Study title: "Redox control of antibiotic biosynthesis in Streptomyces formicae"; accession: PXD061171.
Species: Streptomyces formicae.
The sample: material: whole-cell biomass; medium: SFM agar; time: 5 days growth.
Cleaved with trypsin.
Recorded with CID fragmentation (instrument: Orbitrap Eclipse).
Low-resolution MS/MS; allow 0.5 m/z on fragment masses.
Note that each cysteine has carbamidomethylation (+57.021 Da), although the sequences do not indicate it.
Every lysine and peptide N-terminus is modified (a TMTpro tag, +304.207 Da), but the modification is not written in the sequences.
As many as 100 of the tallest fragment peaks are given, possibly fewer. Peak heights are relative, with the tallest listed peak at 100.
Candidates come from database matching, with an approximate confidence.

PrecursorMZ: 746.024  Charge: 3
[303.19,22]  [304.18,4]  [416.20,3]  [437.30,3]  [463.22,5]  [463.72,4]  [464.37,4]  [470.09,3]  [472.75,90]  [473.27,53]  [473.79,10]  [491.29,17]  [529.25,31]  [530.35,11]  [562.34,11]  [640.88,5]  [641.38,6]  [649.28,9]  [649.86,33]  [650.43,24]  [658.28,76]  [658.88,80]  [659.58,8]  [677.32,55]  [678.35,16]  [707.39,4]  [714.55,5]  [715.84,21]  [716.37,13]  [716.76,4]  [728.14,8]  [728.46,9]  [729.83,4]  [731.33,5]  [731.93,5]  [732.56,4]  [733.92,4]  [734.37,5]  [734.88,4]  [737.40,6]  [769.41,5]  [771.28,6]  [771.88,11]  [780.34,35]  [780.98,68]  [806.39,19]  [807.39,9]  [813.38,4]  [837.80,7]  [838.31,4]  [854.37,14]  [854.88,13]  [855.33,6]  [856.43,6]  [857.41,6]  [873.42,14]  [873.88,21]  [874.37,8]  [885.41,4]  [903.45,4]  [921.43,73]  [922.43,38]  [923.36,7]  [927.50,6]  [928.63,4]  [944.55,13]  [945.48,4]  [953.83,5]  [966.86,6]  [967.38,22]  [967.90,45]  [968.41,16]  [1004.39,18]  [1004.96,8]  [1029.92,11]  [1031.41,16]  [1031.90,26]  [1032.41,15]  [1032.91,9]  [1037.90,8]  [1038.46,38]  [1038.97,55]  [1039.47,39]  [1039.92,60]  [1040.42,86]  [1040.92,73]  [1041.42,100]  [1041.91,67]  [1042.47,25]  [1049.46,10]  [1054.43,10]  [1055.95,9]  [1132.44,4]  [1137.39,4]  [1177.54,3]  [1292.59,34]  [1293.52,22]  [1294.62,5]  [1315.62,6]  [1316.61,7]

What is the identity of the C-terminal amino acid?
The residue is arginine (R).

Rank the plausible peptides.
WADEDQQDASTRPEAGR
Confidence: 0.99

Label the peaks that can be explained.
| m/z | ion |
|---|---|
| 303.19 | y3+ |
| 529.25 | y5+ |
| 437.30 | y8++ |
| 944.55 | y9+ |
| 472.75 | y9++ |
| 1315.62 | y12+ |
| 658.28 | y12++ |
| 715.84 | y13++ |
| 780.34 | y14++ |
| 837.80 | y15++ |
| 873.88 | y16++ |
| 491.29 | b1+ |
| 562.34 | b2+ |
| 677.32 | b3+ |
| 806.39 | b4+ |
| 921.43 | b5+ |
| 1049.46 | b6+ |
| 1177.54 | b7+ |
| 1292.59 | b8+ |
| 854.37 | b12++ |
| 967.90 | b14++ |
| 1031.90 | b16++ |
| 769.41 | y7-NH3+ |
| 927.50 | y9-NH3+ |
| 463.22 | a1+ |
| 649.28 | a3+ or y12-H2O++ |
| 678.35 | b3+ 13C |
| 807.39 | b4+ 13C |
| 922.43 | b5+ 13C |
| 928.63 | y9-NH3+ 13C |
| 945.48 | y9+ 13C |
| 1293.52 | b8+ 13C |

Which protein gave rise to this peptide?
Molybdopterin-guanine dinucleotide biosynthesis protein MobA (KY5_4123, A0A291QBQ7), residues 285 to 301.

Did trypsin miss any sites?
Count: 0.

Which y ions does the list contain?
y3, y5, y8, y9, y12, y13, y14, y15 and y16.